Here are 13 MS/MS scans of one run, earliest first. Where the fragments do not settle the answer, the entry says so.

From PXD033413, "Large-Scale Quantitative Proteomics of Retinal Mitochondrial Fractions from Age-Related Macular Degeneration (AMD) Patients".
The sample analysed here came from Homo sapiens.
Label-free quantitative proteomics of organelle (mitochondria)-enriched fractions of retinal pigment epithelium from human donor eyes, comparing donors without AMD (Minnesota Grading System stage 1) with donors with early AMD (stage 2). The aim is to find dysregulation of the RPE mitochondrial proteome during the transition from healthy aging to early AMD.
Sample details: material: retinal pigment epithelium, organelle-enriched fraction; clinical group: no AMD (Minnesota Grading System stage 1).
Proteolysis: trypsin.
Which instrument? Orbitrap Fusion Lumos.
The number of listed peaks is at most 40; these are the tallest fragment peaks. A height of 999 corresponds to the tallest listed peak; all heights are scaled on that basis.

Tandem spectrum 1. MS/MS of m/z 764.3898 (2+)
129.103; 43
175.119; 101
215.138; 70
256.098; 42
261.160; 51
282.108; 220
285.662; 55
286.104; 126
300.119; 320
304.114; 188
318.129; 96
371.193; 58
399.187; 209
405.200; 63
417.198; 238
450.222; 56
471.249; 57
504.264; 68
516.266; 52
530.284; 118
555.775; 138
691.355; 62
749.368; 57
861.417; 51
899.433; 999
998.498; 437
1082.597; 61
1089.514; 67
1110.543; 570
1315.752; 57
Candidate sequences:
- SDTLIVPSSASGTHR (0.90)
Cleavages seen: 5 of 14
Protein: Cyclic nucleotide-gated channel beta-1 (CNGB1, Q14028)
Precursor neutral mass: 1526.765 Da
Ion assignments: 175.119 [y1]; 899.433 [y9]; 450.222 [y9++]; 998.498 [y10]; 304.114 [b3]; 417.198 [b4]; 530.284 [b5]; 286.104 [b3-H2O]; 399.187 [b4-H2O]; 215.138 [int TL]; 371.193 [int VPSS]

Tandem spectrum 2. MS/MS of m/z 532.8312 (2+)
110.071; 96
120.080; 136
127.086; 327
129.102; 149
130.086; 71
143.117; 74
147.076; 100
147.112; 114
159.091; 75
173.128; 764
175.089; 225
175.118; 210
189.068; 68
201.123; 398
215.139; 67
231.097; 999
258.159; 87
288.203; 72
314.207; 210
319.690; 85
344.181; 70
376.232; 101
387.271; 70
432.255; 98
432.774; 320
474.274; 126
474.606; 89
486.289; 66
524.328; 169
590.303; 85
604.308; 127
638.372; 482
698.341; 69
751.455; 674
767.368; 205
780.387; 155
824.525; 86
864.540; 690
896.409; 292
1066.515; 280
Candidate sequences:
- SIILNHVIR (0.99)
Cleavages seen: 7 of 8
Protein: Engulfment and cell motility protein 2 (ELMO2, Q96JJ3)
Precursor neutral mass: 1063.648 Da
Ion assignments: 175.118 [y1]; 288.203 [y2]; 387.271 [y3]; 524.328 [y4]; 638.372 [y5]; 319.690 [y5++]; 751.455 [y6]; 376.232 [y6++]; 864.540 [y7]; 432.774 [y7++]; 201.123 [b2]; 314.207 [b3]; 173.128 [a2]; 110.071 [imm. H]
Probably co-isolated: AMDTLGIEYGDKER, charge 3, m/z 533.25; its peaks: 432.255 [y3]; 767.368 [y6]; 896.409 [y7]; 1066.515 [y9]

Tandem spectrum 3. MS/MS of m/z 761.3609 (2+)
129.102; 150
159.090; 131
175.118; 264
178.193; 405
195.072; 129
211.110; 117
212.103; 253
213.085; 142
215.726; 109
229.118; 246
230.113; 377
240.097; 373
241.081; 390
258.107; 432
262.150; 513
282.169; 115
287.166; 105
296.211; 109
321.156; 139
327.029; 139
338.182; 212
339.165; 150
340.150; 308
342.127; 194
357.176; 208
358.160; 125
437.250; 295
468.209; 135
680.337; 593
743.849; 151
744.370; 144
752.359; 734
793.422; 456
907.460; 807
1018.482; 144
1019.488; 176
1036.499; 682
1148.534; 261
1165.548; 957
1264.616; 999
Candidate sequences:
- QEVEENLNEVYR (0.99)
Cleavages seen: 9 of 11
Protein: Integrin beta-4 (ITGB4, P16144)
Precursor neutral mass: 1520.707 Da
Ion assignments: 175.118 [y1]; 338.182 [y2]; 437.250 [y3]; 680.337 [y5]; 793.422 [y6]; 907.460 [y7]; 1036.499 [y8]; 1165.548 [y9]; 1264.616 [y10]; 258.107 [b2]; 357.176 [b3]; 321.156 [y2-NH3]; 1018.482 [y8-H2O]; 1019.488 [y8-NH3]; 240.097 [b2-H2O]; 241.081 [b2-NH3]; 339.165 [b3-H2O]; 340.150 [b3-NH3]; 468.209 [b4-H2O]; 230.113 [a2]; 752.359 [p-H2O++]; 229.118 [int EV]; 358.160 [int EVE]

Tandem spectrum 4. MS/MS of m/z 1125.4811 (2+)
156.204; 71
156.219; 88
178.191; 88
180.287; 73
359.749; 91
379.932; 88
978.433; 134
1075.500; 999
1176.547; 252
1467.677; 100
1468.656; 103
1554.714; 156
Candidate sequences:
- GSDYSWSYQTPPSSPSSSSSR (0.90)
Cleavages seen: 5 of 20
Protein: Protein MTSS 2 (MTSS2, Q765P7)
Precursor neutral mass: 2248.948 Da
Ion assignments: 978.433 [y10]; 1075.500 [y11]; 1176.547 [y12]; 1467.677 [y14]; 1554.714 [y15]

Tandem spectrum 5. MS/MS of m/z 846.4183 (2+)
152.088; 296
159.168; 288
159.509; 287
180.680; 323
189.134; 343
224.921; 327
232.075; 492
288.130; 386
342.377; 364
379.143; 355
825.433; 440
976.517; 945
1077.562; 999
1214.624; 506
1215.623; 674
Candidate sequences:
- AC[Carbamidomethyl]FVHTGVYNLGTPR (0.90)
Cleavages seen: 5 of 14
Protein: Trafficking protein particle complex subunit 8 (TRAPPC8, Q9Y2L5)
Precursor neutral mass: 1690.822 Da
Ion assignments: 976.517 [y9]; 1077.562 [y10]; 1214.624 [y11]; 232.075 [b2]; 379.143 [b3]; 1215.623 [y11 13C]

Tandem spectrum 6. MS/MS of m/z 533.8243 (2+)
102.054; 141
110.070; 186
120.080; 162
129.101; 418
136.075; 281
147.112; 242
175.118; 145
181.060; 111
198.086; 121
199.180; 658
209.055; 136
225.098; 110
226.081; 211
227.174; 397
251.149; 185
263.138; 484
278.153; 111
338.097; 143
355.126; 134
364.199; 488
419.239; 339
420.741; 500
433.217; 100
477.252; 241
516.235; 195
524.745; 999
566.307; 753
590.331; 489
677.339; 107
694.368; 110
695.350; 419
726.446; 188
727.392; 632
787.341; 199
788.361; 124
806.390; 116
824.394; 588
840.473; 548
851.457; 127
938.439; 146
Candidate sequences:
- LIIHLAQMK (0.99)
Cleavages seen: 6 of 8
Protein: Transmembrane prolyl 4-hydroxylase (P4HTM, Q9NXG6)
Precursor neutral mass: 1065.634 Da
Ion assignments: 147.112 [y1]; 278.153 [y2]; 477.252 [y4]; 590.331 [y5]; 727.392 [y6]; 364.199 [y6++]; 840.473 [y7]; 420.741 [y7++]; 227.174 [b2]; 129.101 [y1-H2O]; 199.180 [a2]; 110.070 [imm. H]

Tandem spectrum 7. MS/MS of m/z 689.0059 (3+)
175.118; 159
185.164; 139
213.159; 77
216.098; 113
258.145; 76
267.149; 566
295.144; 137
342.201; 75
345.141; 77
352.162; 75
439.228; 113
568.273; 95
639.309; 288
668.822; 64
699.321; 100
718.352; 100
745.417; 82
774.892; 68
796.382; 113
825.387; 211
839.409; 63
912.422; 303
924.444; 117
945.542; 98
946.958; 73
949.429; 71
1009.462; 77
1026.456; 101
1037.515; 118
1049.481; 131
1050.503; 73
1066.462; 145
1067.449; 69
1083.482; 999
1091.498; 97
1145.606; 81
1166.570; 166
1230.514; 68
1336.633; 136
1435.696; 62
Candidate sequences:
- ATSQEIVSSISQEWKDEK (0.90)
Cleavages seen: 6 of 17
Protein: Phosphatidylinositol 4-phosphate 5-kinase type-1 beta (PIP5K1B, O14986)
Precursor neutral mass: 2063.996 Da
Ion assignments: 1049.481 [y8]; 1336.633 [y11]; 668.822 [y11++]; 1435.696 [y12]; 718.352 [y12++]; 774.892 [y13++]; 839.409 [y14++]; 946.958 [y16++]; 258.145 [y2-H2O]
Probably co-isolated: FFGNSWAETYR, charge 2, m/z 689.31; its peaks: 175.118 [y1]; 295.144 [b2]; 352.162 [b3]; 439.228 [y3]; 639.309 [y5]; 825.387 [y6]; 1026.456 [y8]; 1083.482 [y9]

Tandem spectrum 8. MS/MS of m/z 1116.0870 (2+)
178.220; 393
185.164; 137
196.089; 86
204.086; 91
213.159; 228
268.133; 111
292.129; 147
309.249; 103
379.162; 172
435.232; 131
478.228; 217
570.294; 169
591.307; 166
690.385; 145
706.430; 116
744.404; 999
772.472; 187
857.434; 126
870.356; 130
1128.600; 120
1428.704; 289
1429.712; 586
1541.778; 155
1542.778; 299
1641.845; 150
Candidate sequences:
- IVSYQVIGEDNVAVPSHLYK (0.90)
Cleavages seen: 5 of 19
Protein: Nuclease EXOG, mitochondrial (EXOG, Q9Y2C4)
Precursor neutral mass: 2230.159 Da
Ion assignments: 744.404 [y6]; 1428.704 [y13]; 1541.778 [y14]; 213.159 [b2]; 591.307 [b5]; 690.385 [b6]; 185.164 [a2]; 379.162 [int SYQ]; 435.232 [int PSHL]; 478.228 [int VSYQ]

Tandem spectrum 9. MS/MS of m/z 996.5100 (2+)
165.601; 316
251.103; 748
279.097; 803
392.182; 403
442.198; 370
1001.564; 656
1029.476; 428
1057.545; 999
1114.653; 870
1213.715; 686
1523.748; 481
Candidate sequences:
- DYIEEEVIDEKGNVVLK (0.90)
Cleavages seen: 5 of 16
Protein: Rab3 GTPase-activating protein catalytic subunit (RAB3GAP1, Q15042)
Precursor neutral mass: 1991.005 Da
Ion assignments: 1001.564 [y9]; 1114.653 [y10]; 1213.715 [y11]; 279.097 [b2]; 392.182 [b3]; 251.103 [a2]

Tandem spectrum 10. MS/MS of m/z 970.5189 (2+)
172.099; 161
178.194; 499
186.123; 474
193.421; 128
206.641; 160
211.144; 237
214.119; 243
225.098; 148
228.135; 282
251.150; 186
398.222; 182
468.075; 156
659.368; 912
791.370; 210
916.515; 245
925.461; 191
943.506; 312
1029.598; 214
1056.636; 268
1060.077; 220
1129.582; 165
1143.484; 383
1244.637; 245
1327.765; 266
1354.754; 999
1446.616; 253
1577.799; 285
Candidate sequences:
- LNETQPIDLSGLPLQSSK (0.90)
Cleavages seen: 5 of 17
Protein: E3 ubiquitin-protein ligase RNF180 (RNF180, Q86T96)
Precursor neutral mass: 1939.023 Da
Ion assignments: 659.368 [y6]; 916.515 [y9]; 1029.598 [y10]; 1354.754 [y13]; 228.135 [b2]

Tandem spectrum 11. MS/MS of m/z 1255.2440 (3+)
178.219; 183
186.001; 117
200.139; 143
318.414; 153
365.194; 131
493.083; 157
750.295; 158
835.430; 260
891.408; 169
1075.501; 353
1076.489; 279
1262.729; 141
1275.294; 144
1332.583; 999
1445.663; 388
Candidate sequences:
- HQVLLEDPEQEGSAEEEELGVLPC[Carbamidomethyl]PSTSLDGENR (0.60)
- something else (0.40)
Precursor neutral mass: 3762.710 Da
Ion assignments: 891.408 [y8]; 1075.501 [y10]; 1332.583 [y12]; 1445.663 [y13]; 365.194 [b3]; 835.430 [b7]

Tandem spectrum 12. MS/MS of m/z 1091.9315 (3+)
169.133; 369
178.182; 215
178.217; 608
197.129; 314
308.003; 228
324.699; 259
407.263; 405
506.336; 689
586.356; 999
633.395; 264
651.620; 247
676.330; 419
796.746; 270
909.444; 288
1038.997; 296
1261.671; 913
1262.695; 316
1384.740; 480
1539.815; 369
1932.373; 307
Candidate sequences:
- VPPVLPAPLTPHGTSPVGPPTPPPAPTDPQLTK (0.60)
- something else (0.40)
Precursor neutral mass: 3272.773 Da
Ion assignments: 586.356 [y5]; 1261.671 [y12]; 1384.740 [y28++]; 197.129 [b2]; 506.336 [b5]; 1539.815 [y15-NH3]; 169.133 [a2]; 407.263 [int PPVL]

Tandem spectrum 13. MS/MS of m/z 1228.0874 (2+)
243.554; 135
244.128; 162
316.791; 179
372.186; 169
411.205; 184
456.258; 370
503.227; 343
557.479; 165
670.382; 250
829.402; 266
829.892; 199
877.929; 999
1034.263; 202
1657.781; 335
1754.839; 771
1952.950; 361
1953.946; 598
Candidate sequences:
- SGVQMPTPPPSGYNAWDTLPSPR (0.90)
Cleavages seen: 7 of 22
Protein: Ankyrin repeat and IBR domain-containing protein 1 (ANKIB1, Q9P2G1)
Precursor neutral mass: 2454.160 Da
Ion assignments: 456.258 [y4]; 670.382 [y6]; 1657.781 [y15]; 829.402 [y15++]; 1754.839 [y16]; 877.929 [y16++]; 1952.950 [y18]; 244.128 [b3]; 372.186 [b4]; 503.227 [b5]; 1953.946 [y18 13C]